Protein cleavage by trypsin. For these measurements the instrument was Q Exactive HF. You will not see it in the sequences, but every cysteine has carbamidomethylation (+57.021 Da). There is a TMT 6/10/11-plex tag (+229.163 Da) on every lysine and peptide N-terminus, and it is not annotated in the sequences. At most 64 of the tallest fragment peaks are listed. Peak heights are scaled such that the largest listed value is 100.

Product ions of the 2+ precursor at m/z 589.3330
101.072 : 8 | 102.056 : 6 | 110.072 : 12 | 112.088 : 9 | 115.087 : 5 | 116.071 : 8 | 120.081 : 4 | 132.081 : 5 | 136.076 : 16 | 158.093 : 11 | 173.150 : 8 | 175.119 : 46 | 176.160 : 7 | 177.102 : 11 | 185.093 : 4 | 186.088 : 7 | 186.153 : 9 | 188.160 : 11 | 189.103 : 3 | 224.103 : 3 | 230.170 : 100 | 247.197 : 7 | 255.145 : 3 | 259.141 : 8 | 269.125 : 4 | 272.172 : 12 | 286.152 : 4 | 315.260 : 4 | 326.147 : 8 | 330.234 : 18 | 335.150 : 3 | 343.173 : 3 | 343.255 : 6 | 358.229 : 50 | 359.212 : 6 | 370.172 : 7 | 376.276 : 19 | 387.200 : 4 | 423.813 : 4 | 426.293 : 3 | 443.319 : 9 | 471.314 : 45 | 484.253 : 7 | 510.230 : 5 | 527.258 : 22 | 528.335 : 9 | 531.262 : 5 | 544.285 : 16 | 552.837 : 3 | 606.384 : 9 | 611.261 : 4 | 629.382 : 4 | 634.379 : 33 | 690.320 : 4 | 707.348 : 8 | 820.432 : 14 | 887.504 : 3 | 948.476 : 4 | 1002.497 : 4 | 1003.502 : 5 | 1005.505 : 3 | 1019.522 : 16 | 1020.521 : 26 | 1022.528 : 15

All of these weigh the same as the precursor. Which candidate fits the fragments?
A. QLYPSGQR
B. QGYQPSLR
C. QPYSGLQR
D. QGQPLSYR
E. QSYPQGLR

Option A. Count the b and y ions that match: 7 for A, 3 for B, 3 for C, 3 for D and 3 for E.

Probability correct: 99%
Annotated peaks: {"175.119": "y1 +R", "544.285": "y5", "707.348": "y6 +Y", "820.432": "y7 +L", "358.229": "b1 +Q", "471.314": "b2 +L", "634.379": "b3 +Y", "158.093": "y1-NH3", "286.152": "y2-NH3", "343.173": "y3-NH3", "527.258": "y5-NH3", "690.320": "y6-NH3", "330.234": "a1", "443.319": "a2", "606.384": "a3", "185.093": "internal-PS", "186.088": "internal-GQ", "370.172": "internal-PSGQ", "101.072": "immonium Q", "112.088": "immonium R-NH3", "136.076": "immonium Y", "230.170": "cleaved tag"}